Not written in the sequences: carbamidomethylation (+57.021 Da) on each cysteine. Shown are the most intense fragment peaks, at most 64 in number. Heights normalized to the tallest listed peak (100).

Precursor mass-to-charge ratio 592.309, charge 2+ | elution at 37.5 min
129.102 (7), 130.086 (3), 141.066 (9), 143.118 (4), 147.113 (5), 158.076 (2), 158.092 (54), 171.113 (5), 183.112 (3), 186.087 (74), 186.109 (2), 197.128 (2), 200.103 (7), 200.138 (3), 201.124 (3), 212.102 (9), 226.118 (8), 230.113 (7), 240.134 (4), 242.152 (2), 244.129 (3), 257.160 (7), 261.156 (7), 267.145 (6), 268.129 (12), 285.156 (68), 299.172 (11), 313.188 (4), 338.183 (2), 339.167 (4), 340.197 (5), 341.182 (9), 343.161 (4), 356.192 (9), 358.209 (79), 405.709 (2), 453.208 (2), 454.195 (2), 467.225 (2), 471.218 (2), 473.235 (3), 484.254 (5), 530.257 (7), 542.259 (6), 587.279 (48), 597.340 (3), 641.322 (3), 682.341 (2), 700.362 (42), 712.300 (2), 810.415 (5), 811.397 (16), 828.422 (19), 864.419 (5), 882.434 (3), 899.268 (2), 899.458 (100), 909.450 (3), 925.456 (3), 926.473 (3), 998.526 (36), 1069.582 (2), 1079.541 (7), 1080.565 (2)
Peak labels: 147.113 is y1 +K | 261.156 is y2 +N | 358.209 is y3 +P | 473.235 is y4 +D | 530.257 is y5 +G | 587.279 is y6 +G | 700.362 is y7 +L | 828.422 is y8 +Q | 899.458 is y9 +A | 998.526 is y10 +V | 186.087 is b2 +NA | 285.156 is b3 +V | 356.192 is b4 +A | 484.254 is b5 +Q | 597.340 is b6 +L | 129.102 is y1-H2O | 130.086 is y1-NH3 | 244.129 is y2-NH3 | 340.197 is y3-H2O | 341.182 is y3-NH3 | 810.415 is y8-H2O | 811.397 is y8-NH3 | 405.709 is y8-H2O++ | 882.434 is y9-NH3 | 267.145 is b3-H2O | 268.129 is b3-NH3 | 338.183 is b4-H2O | 339.167 is b4-NH3 | 467.225 is b5-NH3 | 158.092 is a2 | 257.160 is a3 | 143.118 is internal-AV-CO | 171.113 is internal-AV | 200.103 is internal-AQ | 212.102 is internal-PN | 242.152 is internal-QL | 299.172 is internal-VAQ | 313.188 is internal-AQL | 343.161 is internal-LGGD
Candidate sequences:
- NAVAQLGGDPNK (prob. 99%)
Mods: none
Matched intensity: 88%
Backbone bonds with an ion: 10 of 11
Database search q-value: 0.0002
Stretches of unproven order: N1-A2

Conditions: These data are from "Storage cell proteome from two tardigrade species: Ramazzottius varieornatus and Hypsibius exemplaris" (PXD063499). The study's record names Ramazzottius varieornatus and Hypsibius exemplaris. Two tardigrade species with different desiccation tolerance were compared by proteomics of their isolated storage cells, aiming to identify protein differences that could explain the tolerance disparity. Storage cells were isolated from starved adult animals of each species. Sample details: material: storage cells; treatment: starved 48 h. Proteins were subjected to digestion with trypsin. The spectra come from Orbitrap Exploris 480, and fragmentation was by HCD.